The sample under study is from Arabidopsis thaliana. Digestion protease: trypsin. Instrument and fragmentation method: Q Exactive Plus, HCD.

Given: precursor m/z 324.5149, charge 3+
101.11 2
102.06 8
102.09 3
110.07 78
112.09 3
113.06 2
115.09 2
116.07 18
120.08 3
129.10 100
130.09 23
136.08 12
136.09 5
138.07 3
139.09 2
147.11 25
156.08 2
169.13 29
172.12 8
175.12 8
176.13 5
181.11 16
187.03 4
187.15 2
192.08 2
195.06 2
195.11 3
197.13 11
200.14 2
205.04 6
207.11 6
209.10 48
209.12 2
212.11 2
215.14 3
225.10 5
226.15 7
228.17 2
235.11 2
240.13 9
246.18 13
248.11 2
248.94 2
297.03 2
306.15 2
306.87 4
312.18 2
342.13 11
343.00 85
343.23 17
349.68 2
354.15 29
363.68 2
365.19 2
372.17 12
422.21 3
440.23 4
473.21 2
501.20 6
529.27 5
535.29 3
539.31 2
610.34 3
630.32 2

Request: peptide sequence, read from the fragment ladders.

Neutral precursor mass: 970.523 Da, from m/z 324.5149 at charge 3+.

y fragments, read from the C-terminus, starting with one water and one proton (19.018):
y1 147.11: +128.09 = K
y2 246.18: +99.07 = V
y3 343.23: +97.05 = P
The whole peptide (MH+) lies 628.30 above the last y ion, matching a gap, not read here

We read the b series from the N-terminus, starting from a proton (1.007):
b2 209.10: +208.09 = possibly A + H (order not shown)
b3 372.17: +163.07 = Y
b4 501.20: +129.03 = E

Joining the ladders at b 501.20 and y 343.23: 128.11 = K

Sequence with mass gaps: {208.09}YEKPVK.

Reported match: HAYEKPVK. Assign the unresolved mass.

Gap 208.09 -> HA (208.096)
Its calculated mass is 970.524 Da, and the precursor gives 970.523.

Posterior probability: 98%
Fragment matches: imm(K) 101.11, imm(E) 102.06, imm(H) 110.07, y1-18 129.10, y1-17 130.09, imm(Y) 136.08, y1 147.11, int. PV-28 169.13, y3^2 172.12, a2 181.11, int. PV 197.13, int. AY-28 207.11, b2 209.10, int. KP 226.15, y2-18 228.17, int. AY 235.11, y2 246.18, b5-18^2 306.15, y3 343.23, b3-18 354.15, b6^2 363.68, b3 372.17, a4 473.21, b4 501.20